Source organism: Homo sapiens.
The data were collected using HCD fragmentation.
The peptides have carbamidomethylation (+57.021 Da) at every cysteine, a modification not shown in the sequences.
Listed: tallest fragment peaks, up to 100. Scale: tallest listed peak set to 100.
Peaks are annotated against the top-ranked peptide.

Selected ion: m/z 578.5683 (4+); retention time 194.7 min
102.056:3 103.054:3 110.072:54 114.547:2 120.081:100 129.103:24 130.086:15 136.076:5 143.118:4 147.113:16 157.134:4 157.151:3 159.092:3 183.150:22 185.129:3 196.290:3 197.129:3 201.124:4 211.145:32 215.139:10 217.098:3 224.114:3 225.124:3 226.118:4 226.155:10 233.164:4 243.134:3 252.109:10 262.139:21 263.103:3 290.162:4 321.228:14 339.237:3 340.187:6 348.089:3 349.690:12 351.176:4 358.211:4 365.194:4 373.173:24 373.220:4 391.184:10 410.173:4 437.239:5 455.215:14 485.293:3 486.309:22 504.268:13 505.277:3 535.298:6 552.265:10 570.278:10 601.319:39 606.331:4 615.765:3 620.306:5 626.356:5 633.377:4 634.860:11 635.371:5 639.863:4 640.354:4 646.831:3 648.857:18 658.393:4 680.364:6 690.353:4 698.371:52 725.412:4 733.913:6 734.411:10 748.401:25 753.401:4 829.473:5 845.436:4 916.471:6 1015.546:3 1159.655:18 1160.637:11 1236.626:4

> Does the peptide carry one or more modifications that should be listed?
No modification to report.

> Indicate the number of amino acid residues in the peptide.
Its length is 20 residues.

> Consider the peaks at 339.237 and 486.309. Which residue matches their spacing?
The peaks are 147.072 apart, matching phenylalanine (F) with residue mass 147.068.

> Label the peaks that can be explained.
147.113 → y1 +K
262.139 → y2 +D
391.184 → y3 +E
504.268 → y4 +L
601.319 → y5 +P
698.371 → y6 +P
349.690 → y6²⁺
845.436 → y7 +F
916.471 → y8 +A
1015.546 → y9 +V
226.155 → b2 +KP
339.237 → b3 +L
486.309 → b4 +F
633.377 → b5 +F
748.401 → b6 +D
1159.655 → b10
648.857 → b11²⁺ +H
733.913 → b13²⁺ +VA
129.103 → y1-H2O
130.086 → y1-NH3
373.173 → y3-H2O
680.364 → y6-H2O
321.228 → b3-H2O
639.863 → b11-H2O²⁺
640.354 → b11-NH3²⁺
157.134 → int LA-CO
183.150 → int PL-CO
185.129 → int LA
211.145 → int PL
215.139 → int LE-CO
224.114 → int NH-CO
225.124 → int LE-H2O
243.134 → int LE
252.109 → int NH
263.103 → int FD
340.187 → int PLE
351.176 → int NHV
358.211 → int PLF
365.194 → int LNH
410.173 → int FFD
437.239 → int PPLE
455.215 → int PLED
505.277 → int PLFF
552.265 → int PPLED
620.306 → int PLFFD
102.056 → imm E
110.072 → imm H
120.081 → imm F
734.411 → b13²⁺ isotope

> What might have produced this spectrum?
KPLFFDLALNHVAFPPLEDK (confident, 99%)

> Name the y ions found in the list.
y1, y2, y3, y4, y5, y6, y7, y8 and y9.

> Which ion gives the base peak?
Peak at m/z 120.081, assigned imm F: the immonium ion of phenylalanine.

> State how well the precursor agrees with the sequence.
That is an error of +1.2 ppm, since the calculated m/z is 578.5676.

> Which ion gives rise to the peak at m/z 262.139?
That peak, m/z 262.139, is y2: the last 2 residues (DK), charge 1+.